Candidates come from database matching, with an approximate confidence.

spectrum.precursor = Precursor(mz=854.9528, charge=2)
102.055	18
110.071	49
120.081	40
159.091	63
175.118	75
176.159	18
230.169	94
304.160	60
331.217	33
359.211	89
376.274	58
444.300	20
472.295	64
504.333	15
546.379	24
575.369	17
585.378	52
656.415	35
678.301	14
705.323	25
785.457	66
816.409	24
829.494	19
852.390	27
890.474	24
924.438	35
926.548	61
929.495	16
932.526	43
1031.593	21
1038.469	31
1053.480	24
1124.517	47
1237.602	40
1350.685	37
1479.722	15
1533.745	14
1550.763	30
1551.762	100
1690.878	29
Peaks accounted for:
imm E	102.055
imm F	120.081
y1	175.118
tag ion	230.169
y2	304.160
a1	331.217
b1	359.211
a2	444.300
b2	472.295
b3	585.378
b4	656.415
y6	678.301
b5	785.457
y8	924.438
b6	932.526
b7	1031.593
y9	1053.480
y10	1124.517
y11	1237.602
y12	1350.685
Proposed peptide: (tmt)-ELLAEFVSSAEER (99%)
Modified residues: a TMT 6/10/11-plex tag on the N-terminus | Molecular formula: C72[13C]4H122N17[15N]O26 | Monoisotopic mass: 1707.8882 Da | Mass error: +1.7 ppm | Matched intensity: 58% | Bonds covered: 9 of 12 | Protein match: AAA+ ATPase domain-containing protein (NEMVEDRAFT_v1g239505, A7RN22) | Location: 4617-4629 | Protein's organism: Nematostella vectensis | Residues the ladder does not order: S8-E11

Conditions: Origin (species): Nematostella vectensis. Sample details: material: decellularized mesoglea (extracellular matrix). The sample was digested using trypsin. Instrument: Q Exactive.